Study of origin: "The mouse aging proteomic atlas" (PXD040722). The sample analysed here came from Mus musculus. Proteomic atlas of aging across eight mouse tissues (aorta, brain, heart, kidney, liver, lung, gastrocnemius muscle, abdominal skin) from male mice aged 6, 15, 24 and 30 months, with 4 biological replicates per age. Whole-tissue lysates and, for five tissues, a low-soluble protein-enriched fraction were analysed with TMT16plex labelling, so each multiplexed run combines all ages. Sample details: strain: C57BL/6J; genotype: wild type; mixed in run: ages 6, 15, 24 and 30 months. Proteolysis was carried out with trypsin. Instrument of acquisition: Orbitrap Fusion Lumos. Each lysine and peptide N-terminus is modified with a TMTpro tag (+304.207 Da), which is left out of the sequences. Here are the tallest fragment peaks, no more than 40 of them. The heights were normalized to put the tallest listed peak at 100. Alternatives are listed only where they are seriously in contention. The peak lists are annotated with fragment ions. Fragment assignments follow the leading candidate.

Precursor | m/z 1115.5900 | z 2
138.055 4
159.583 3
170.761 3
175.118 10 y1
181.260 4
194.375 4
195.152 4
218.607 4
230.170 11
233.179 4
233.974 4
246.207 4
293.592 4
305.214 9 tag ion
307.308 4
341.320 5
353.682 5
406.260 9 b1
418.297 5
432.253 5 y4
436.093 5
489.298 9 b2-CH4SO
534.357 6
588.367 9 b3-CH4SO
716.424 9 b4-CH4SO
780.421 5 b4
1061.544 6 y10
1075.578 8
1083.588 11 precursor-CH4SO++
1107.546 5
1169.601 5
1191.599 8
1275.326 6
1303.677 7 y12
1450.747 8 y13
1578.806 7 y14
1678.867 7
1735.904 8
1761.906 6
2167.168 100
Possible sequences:
#1 TM[+15.9949]VQFLEQGETTLSVAR, strong, 90%
Mods: oxidation on M2
Calculated mass: 2229.1636 Da
Share of listed intensity explained: 31%
Bonds covered: 7 of 16
From protein: Oxaloacetate tautomerase Fahd2a, mitochondrial (Fahd2a, Q3TC72)
Species: Mus musculus
Order not fixed by the main ion series: M2-V3, L6-E7, Q8-L13, S14-A16